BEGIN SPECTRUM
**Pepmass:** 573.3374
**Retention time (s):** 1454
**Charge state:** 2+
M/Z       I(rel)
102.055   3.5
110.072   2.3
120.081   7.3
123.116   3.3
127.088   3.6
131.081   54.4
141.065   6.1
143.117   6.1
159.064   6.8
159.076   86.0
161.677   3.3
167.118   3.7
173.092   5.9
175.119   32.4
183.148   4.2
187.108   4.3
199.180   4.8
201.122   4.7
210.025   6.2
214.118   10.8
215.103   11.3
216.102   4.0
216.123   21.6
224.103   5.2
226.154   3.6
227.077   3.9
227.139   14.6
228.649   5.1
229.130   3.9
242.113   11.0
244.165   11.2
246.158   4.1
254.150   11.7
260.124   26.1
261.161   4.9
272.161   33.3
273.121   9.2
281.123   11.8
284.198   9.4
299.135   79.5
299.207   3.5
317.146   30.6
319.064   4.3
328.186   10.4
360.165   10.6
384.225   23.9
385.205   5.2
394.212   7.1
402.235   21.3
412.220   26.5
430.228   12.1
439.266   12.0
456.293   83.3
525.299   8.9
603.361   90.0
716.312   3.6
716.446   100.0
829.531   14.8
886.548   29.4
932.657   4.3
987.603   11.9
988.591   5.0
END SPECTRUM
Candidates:
1) SATGILFPLAR	0.99
Modifications: none
Formula: C53H88N14O14
Precursor mass error: -0.2 ppm
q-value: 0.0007
Protein: Cell division cycle-associated protein 7 isoform X1 (XB5882685.L, A0A8J0U8Q3)
Protein's organism: Xenopus laevis
Observed mass: 1144.660 Da
Order taken from the database: S1-A2, P8-L9
Assigned peaks: 716.446 [y6] | 603.361 [y5] | 159.076 [b2] | 456.293 [y4] | 299.135 [b4-H2O] | 131.081 [a2] | 272.161 [internal-TGI] | 175.119 [y1] | 317.146 [b4] | 886.548 [y8] | 412.220 [b5-H2O] | 260.124 [b3] | 402.235 [a5] | 829.531 [y7] | 430.228 [b5] | 439.266 [y4-NH3] | 987.603 [y9] | 254.150 [internal-TGI-H2O] | 242.113 [b3-H2O] | 284.198 [internal-GIL] | 525.299 [b6-H2O] | 120.081 [imm(F)] | 141.065 [b2-H2O] | 173.092 [internal-AT] | 261.161 [internal-LF] | 246.158 [y2] | 229.130 [y2-NH3]

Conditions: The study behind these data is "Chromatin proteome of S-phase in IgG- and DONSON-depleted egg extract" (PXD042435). The origin of the sample is Xenopus laevis. Conditions of this sample: material: egg extract replicating chromatin; fraction: band 09. Digestion: trypsin. Instrument of acquisition: Orbitrap Fusion Lumos.